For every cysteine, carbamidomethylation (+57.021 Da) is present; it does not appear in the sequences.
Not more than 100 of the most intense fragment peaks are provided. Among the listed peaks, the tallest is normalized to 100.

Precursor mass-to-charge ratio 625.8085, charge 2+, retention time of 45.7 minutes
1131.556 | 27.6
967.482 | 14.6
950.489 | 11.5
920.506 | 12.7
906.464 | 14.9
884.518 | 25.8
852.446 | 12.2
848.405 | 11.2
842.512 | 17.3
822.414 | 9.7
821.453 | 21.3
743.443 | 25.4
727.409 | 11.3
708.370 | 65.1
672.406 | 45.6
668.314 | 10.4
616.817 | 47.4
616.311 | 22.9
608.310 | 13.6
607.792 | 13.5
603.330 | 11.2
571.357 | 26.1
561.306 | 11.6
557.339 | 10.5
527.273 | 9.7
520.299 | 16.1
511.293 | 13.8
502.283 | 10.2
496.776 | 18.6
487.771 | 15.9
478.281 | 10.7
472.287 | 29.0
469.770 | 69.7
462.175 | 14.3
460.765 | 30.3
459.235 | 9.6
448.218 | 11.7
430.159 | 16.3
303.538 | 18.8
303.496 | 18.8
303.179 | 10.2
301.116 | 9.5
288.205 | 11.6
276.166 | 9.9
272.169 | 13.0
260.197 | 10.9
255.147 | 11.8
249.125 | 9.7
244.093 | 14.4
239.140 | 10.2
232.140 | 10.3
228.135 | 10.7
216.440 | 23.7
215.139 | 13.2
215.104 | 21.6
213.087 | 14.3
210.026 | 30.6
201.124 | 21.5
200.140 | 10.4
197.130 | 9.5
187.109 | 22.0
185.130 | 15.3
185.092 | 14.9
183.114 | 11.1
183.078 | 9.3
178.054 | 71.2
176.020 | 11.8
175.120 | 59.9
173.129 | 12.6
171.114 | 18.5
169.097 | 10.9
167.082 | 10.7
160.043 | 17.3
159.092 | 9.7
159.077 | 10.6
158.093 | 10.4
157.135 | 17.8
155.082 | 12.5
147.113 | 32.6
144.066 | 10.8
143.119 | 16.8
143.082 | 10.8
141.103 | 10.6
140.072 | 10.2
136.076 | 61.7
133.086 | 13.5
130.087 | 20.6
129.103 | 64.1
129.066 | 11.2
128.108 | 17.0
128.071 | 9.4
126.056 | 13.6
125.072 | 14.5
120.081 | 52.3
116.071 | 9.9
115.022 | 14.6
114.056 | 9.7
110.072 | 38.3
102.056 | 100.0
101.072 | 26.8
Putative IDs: {"DANEIFIESGR": "90%"}
Calculated mass: 1249.5939 Da | Mass error: +6.8 ppm | Explained intensity: 20% | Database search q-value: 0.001 | From protein: YpdA family putative bacillithiol disulfide reductase (KB449_35370, A0ABT6TU63) | Location: 310-320 | Observed mass: 1249.602 Da | Order taken from the database: D1-N3, E8-S9
Labelled peaks: y1 175.120, y2 232.140, y4 448.218, y5 561.306, y6 708.370, y7 821.453, y8 950.489, b3 301.116, b4 430.159, y1-NH3 158.093, a2 159.077, immonium E 102.056, immonium F 120.081

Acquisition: Sample origin: Cohnella sp. Recorded for this sample: strain: 56 VKM B-36720; genome: JAZDQE000000000; material: culture supernatant (secretome); extract: in-gel tryptic digest. Protein cleavage by trypsin. Instrument: Q Exactive HF (fragmentation by HCD).